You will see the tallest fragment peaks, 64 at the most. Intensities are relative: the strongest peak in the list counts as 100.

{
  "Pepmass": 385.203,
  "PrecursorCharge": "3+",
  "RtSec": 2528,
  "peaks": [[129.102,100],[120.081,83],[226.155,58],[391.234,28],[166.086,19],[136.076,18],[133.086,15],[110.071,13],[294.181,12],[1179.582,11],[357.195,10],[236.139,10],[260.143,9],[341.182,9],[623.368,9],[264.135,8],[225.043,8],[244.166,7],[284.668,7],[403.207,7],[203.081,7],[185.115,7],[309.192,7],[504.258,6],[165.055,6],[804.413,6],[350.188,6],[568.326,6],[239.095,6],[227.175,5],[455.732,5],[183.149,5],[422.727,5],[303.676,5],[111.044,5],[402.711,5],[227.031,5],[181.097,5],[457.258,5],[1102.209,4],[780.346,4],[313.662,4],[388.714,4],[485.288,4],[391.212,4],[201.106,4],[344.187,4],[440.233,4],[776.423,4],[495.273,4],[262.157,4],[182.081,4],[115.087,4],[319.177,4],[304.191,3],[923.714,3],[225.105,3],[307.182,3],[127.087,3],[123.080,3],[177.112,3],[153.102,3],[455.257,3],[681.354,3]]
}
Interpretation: M[+15.9949]PKMKMPKF
Reliability: low
Alternatives: MPKM[+15.9949]KMPKF (very low); MPKMKM[+15.9949]PKF (very low)
These differ only in where the modification sits.
Source protein: Neuroblast differentiation-associated protein AHNAK (AHNAK, Q09666)
Observed mass: 1152.587 Da
Peaks accounted for, taking the likeliest candidate:
mz,ion
120.081,immonium F
166.086,y1
181.097,b2-64
294.181,y2
309.192,b3-64
357.195,int. PKM
391.212,y6^2
391.234,y3
440.233,b4-64
455.257,y7^2
485.288,int. PKMK
495.273,y8-17^2
568.326,b5-64

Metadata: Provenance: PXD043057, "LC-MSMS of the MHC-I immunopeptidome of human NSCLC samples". organism=Homo sapiens. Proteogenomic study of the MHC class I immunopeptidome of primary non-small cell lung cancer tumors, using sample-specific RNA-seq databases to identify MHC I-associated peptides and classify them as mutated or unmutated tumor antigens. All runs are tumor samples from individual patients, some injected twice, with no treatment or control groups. The sample: material: lung tumor tissue; clinical group: non-small cell lung carcinoma; extract: MHC class I immunoprecipitation (W6/32), eluted peptides. Prep note: protease digestion skipped. Note that the instrument was orbitrap.